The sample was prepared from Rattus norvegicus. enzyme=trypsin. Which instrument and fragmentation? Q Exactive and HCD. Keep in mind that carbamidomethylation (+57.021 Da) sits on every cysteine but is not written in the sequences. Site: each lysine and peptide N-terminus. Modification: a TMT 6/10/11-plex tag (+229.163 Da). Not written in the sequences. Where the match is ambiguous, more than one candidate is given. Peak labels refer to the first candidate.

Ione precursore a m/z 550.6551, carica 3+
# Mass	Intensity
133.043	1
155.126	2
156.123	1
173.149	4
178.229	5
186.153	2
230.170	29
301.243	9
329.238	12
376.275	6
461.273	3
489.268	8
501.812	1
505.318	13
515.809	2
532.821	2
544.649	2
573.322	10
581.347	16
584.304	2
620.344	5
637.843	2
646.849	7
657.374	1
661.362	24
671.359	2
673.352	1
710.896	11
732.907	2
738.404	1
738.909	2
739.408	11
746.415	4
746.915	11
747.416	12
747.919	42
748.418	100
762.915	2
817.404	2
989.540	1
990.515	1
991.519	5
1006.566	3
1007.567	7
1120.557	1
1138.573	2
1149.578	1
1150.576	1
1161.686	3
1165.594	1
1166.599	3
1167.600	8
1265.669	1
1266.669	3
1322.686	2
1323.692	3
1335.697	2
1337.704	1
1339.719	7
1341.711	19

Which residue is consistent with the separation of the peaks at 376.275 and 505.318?
Between the peaks lies a gap of 129.043, matching glutamate (E), for which the residue mass is 129.043.

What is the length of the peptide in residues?
Residues: 8.

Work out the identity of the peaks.
376.275 = y1+, 505.318 = y2+, 620.344 = y3+, 532.821 = y5++, 1161.686 = y6+, 581.347 = y6++, 661.362 = y7++, 329.238 = b1+, 489.268 = b2+, 673.352 = b4+, 515.809 = b5++, 573.322 = b6++, 637.843 = b7++, 301.243 = a1+, 461.273 = a2+, 544.649 = parent-H2O+++, 657.374 = PSKD internal, 133.043 = Imm-C(cam), 230.170 = tag ion

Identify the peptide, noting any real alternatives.
VCPSKDEK (0.99)

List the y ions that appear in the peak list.
y1, y2, y3, y5, y6 and y7.